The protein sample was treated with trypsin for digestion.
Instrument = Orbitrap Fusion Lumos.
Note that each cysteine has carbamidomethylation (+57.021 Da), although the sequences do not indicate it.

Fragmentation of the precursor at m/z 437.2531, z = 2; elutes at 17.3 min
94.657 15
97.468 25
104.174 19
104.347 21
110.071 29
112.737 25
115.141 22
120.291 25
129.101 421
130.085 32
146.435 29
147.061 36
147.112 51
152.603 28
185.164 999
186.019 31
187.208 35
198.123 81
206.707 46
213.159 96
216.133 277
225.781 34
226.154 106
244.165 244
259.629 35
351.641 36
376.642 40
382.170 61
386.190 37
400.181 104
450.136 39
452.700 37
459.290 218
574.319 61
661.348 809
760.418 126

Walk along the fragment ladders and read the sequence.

The neutral mass of the precursor (m/z 437.2531, 2+) is 872.492 Da.

y series (read from the C-terminus; start 19.018, water plus a proton):
y1 147.112: +128.094 = K
y2 244.165: +97.053 = P
y4 459.290: +215.125 = tentatively K + S, order unknown
y5 574.319: +115.029 = D
y6 661.348: +87.029 = S
y7 760.418: +99.070 = V
From the end of the y ladder to the whole peptide (MH+): 113.08 = L/I

Partial sequence: LVSD[215.125 Da]PK. L = Leu or Ile.

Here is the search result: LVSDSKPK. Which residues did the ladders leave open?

Gap 215.125 -> SK (215.127)
Whole peptide: calculated 872.497 Da, measured 872.492.

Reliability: 0.99
Peaks accounted for: 129.10 -> y1-H2O | 130.09 -> y1-NH3 | 147.11 -> y1 | 185.16 -> a2 | 198.12 -> int(SK-H2O) | 213.16 -> b2 | 216.13 -> int(SK) | 226.15 -> y2-H2O | 244.17 -> y2 | 459.29 -> y4 | 574.32 -> y5 | 661.35 -> y6 | 760.42 -> y7